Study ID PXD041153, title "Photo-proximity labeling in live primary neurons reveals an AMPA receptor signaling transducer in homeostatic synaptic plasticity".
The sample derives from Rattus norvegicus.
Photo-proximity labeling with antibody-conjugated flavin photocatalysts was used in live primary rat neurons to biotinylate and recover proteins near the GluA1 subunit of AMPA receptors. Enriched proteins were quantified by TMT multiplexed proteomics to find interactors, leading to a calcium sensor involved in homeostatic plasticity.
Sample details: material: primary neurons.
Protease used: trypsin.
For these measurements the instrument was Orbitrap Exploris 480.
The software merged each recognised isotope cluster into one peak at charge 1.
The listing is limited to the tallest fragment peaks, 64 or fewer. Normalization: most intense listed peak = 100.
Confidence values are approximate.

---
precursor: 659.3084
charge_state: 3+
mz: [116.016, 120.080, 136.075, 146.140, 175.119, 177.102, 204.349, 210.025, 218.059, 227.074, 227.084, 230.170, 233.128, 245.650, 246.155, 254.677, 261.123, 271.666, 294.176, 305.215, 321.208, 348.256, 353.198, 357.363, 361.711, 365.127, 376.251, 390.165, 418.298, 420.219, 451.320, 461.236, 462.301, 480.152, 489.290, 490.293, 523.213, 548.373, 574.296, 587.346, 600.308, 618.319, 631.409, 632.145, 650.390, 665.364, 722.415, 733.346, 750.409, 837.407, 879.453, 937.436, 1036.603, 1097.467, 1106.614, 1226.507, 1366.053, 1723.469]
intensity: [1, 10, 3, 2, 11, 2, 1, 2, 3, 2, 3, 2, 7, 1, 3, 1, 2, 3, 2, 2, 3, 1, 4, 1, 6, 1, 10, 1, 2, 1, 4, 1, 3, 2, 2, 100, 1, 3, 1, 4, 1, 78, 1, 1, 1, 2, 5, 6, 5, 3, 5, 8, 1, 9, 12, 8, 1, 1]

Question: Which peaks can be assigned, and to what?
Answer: 490.293 is b2, 618.319 is y6, 175.119 is y1, 376.251 is b1, 120.080 is F immonium, 1097.467 is y10, 1226.507 is y11, 937.436 is y9, 233.128 is internal PY-CO, 733.346 is y7, 750.409 is b4, 879.453 is b5, 722.415 is a4, 587.346 is b3, 462.301 is a2, 246.155 is y2, 136.075 is Y immonium, 218.059 is internal C(cam)G, 261.123 is internal PY, 305.215 is whole tag, 480.152 is internal C(cam)GFD, 348.256 is a1, 600.308 is y6-H2O, 365.127 is internal C(cam)GF, 420.219 is y4, 390.165 is internal PYE

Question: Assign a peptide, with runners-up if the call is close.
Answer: (tmtpro)-ANPYEC(cam)GFDPTSSAR (99%)

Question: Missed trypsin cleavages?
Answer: The peptide contains none.

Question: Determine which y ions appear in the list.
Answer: y1, y2, y4, y6, y7, y9, y10 and y11.